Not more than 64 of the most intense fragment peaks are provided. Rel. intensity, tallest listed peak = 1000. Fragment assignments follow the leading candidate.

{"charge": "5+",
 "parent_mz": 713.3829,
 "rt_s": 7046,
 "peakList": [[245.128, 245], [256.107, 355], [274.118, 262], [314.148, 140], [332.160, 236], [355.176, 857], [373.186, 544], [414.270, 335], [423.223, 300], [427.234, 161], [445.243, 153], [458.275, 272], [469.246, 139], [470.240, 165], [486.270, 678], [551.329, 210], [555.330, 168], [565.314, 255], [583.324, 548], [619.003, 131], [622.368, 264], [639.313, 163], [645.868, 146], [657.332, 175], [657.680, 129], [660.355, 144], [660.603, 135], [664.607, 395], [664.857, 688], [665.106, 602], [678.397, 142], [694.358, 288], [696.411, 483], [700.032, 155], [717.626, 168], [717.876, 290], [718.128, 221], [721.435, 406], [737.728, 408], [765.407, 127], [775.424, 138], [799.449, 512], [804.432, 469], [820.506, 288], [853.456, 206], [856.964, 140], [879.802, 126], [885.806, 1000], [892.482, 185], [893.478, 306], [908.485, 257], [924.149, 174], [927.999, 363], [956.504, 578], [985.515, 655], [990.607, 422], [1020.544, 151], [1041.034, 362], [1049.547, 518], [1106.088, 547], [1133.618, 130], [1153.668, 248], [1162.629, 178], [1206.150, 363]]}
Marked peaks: y4 (414.270) | y5 (551.329) | y6 (622.368) | y7 (721.435) | y8 (820.506) | y10 (990.607) | y11 (1153.668) | y12²⁺ (645.868) | y15²⁺ (799.449) | y16²⁺ (856.964) | y17²⁺ (892.482) | y18²⁺ (927.999) | y18³⁺ (619.003) | y19²⁺ (985.515) | y20²⁺ (1049.547) | y20³⁺ (700.032) | y21²⁺ (1106.088) | y21³⁺ (737.728) | y22²⁺ (1162.629) | y22³⁺ (775.424) | y23²⁺ (1206.150) | y23³⁺ (804.432) | y24³⁺ (853.456) | y25³⁺ (885.806) | y26³⁺ (924.149) | y27³⁺ (956.504) | b2 (274.118) | b3 (373.186) | b4 (486.270) | b5 (583.324) | b6 (696.411) | b8 (908.485) | y20-NH3²⁺ (1041.034) | b2-H2O (256.107) | b3-H2O (355.176) | b5-H2O (565.314) | b6-H2O (678.397) | a4 (458.275) | a5 (555.330) | int PF (245.128) | int PFS-H2O (314.148) | int PFS (332.160) | int PIPD (423.223) | int PFSI (445.243)
Suggested sequence: WSVLPIPDPFSILQDAADHGLHYGLVVAHGPIK
ID confidence: 99%
Not ruled out: none
Theoretical neutral mass: 3561.8773 Da
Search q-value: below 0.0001
Source protein: Transcriptional regulator, LuxR family (Pden_0786, A1B054)
Protein positions: 72-104
Residues whose order the peaks leave open: W1-S2, H19-L21, G24-L25, G30-K33

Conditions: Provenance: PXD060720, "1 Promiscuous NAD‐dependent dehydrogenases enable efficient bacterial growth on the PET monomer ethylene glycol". Material from Paracoccus denitrificans SD1 was analysed. Protein digestion was performed with trypsin. The instrument was Orbitrap Exploris 480, and the fragmentation method was HCD.